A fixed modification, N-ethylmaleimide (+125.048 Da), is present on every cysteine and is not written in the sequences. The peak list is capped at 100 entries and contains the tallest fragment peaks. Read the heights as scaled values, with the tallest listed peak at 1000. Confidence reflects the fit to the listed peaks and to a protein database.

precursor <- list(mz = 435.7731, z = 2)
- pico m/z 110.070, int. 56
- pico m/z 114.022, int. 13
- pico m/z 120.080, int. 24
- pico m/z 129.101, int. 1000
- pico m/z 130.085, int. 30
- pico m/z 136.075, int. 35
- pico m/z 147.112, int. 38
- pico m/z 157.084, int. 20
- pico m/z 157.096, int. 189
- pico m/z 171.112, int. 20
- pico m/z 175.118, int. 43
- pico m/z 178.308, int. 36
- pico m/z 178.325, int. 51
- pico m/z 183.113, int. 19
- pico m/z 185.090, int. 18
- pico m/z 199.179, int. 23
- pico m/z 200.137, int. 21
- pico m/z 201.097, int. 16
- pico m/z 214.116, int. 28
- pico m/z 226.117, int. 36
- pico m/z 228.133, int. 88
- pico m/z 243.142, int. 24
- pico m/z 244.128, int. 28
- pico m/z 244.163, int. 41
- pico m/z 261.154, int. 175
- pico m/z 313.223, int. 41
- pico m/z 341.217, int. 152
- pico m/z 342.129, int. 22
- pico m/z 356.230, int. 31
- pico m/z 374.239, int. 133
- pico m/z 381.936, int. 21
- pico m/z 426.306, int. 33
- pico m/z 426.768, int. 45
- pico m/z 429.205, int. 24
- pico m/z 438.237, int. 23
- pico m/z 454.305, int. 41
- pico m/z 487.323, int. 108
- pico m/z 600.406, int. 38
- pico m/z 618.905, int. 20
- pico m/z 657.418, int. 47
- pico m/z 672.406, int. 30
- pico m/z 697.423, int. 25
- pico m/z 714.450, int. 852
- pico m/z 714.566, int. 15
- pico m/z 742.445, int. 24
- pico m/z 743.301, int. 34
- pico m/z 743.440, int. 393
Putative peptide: GVGGLLINK - 0.99
Modified residues: none
Calculated mass: 869.5335 Da
Backbone bonds with an ion: 7 of 8
Residues the ladder does not order: G1-V2
Fragment matches: a2 = 129.101 | y1-17 = 130.085 | y1 = 147.112 | b2 = 157.096 | internal-GL = 171.112 | internal-IN-28 = 200.137 | b3 = 214.116 | internal-IN = 228.133 | y2-18 = 243.142 | y2-17 = 244.128 | y4^2 = 244.163 | y2 = 261.154 | internal-LIN = 341.217 | y3-18 = 356.230 | y3 = 374.239 | p-18^2 = 426.768 | y4 = 487.323 | y5 = 600.406 | y6 = 657.418 | y7-17 = 697.423 | y7 = 714.450

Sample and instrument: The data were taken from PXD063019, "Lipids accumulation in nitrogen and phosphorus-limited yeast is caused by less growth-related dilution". Species in the dataset: Yarrowia lipolytica and Rhodotorula toruloides. Sample details: strain: IFO0880; material: cells; method: label-free data-dependent acquisition, Orbitrap Fusion Lumos. Enzyme: trypsin. Fragmentation was done with HCD.